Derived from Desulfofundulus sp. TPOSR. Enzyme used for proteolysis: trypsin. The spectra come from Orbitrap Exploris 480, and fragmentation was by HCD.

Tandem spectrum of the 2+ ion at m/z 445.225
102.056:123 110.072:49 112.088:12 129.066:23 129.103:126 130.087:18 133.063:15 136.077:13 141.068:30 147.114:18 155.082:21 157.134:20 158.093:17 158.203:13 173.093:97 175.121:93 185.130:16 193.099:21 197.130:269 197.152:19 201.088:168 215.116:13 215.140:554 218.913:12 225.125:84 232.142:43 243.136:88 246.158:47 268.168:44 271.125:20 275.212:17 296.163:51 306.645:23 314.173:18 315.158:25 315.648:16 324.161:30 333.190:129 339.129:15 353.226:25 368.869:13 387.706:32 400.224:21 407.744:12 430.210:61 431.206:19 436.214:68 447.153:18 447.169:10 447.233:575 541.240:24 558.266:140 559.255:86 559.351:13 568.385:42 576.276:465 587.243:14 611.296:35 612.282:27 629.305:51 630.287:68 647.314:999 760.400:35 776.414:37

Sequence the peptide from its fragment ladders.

The precursor's neutral mass is 888.435 Da, given m/z 445.225 and charge 2+.

y series | from C-terminus | start H2O + H+ (19.018):
y1 175.121: +156.103 = R
y2 246.158: +71.037 = A
y3 333.190: +87.032 = S
y4 447.233: +114.043 = N
y5 576.276: +129.043 = E
y6 647.314: +71.038 = A
y7 760.400: +113.086 = L/I
Going from the last y ion to the whole peptide (MH+): 129.04 = E

b ions, from the N-terminus, starting at a proton (1.007):
b2 243.136: +242.129 = a gap consistent with E + L/I, or K + N
b3 314.173: +71.037 = A

Peptide match ELAENSAR; calc. mass 888.430 Da. Telling L from I takes more than these masses.

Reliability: very high, 99%
Labelled peaks: a1 102.06; imm. R-NH3 112.09; internal-LA-CO 157.13; y1-NH3 158.09; internal-AE-CO 173.09; y1 175.12; internal-LA 185.13; internal-AE 201.09; y4-H2O++ 215.12; a2 215.14; b2-H2O 225.13; b2 243.14; y2 246.16; b3-H2O 296.16; b3 314.17; y6-H2O++ 315.16; y6-NH3++ 315.65; y6++ 324.16; y3 333.19; y4-NH3 430.21; y4 447.23; y5-H2O 558.27; y5-NH3 559.26; y5 576.28; y6-H2O 629.31; y6-NH3 630.29; y6 647.31; y7 760.40